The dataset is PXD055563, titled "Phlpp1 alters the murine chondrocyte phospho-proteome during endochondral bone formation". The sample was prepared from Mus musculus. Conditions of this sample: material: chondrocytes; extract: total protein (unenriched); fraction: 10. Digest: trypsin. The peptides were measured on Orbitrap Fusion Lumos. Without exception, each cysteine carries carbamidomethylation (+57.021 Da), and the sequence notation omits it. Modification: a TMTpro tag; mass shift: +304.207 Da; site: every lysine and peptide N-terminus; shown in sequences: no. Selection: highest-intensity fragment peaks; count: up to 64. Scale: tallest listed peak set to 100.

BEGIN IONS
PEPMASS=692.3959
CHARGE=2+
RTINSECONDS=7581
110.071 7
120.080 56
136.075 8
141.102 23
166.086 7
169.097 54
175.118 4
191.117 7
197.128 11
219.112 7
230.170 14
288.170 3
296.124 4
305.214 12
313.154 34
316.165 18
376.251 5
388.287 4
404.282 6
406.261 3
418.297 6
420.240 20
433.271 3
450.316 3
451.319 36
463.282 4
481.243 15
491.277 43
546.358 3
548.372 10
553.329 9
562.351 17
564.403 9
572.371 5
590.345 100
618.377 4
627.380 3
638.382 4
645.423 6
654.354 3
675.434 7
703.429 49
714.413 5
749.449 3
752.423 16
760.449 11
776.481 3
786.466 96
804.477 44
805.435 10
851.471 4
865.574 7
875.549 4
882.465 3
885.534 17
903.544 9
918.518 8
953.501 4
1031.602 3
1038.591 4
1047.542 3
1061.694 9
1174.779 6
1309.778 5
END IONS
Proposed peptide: DAVITVPAFF
Match confidence: almost certain, 99%
Alternatives: none
PTMs: only the fixed ones
Chemical formula: C61[13C]7H103N11[15N]2O17
Calculated monoisotopic mass: 1382.7770 Da
Error: +0.1 ppm
Matched intensity: 71%
Backbone bonds with an ion: 8 of 9
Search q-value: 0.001
From protein: Hypoxia up-regulated protein 1 (Hyou1, Q9JKR6)
Residues: 171-180
Organism: Mus musculus
Neutral mass: 1382.777 Da
Peptide ends: one end was not made by the enzyme
Residues the ladder does not order: P7-A8
Ions assigned: [(166.086, "y1 +F"), (313.154, "y2 +F"), (481.243, "y4 +PA"), (420.240, "b1 +D"), (491.277, "b2 +A"), (590.345, "b3 +V"), (703.429, "b4 +I"), (804.477, "b5 +T"), (903.544, "b6 +V"), (786.466, "b5-H2O"), (885.534, "b6-H2O"), (463.282, "a2"), (562.351, "a3"), (675.434, "a4"), (776.481, "a5"), (875.549, "a6"), (141.102, "internal PA-CO"), (169.097, "internal PA"), (191.117, "internal AF-CO"), (197.128, "internal VP"), (219.112, "internal AF"), (316.165, "internal PAF"), (120.080, "imm. F"), (305.214, "cleaved tag")]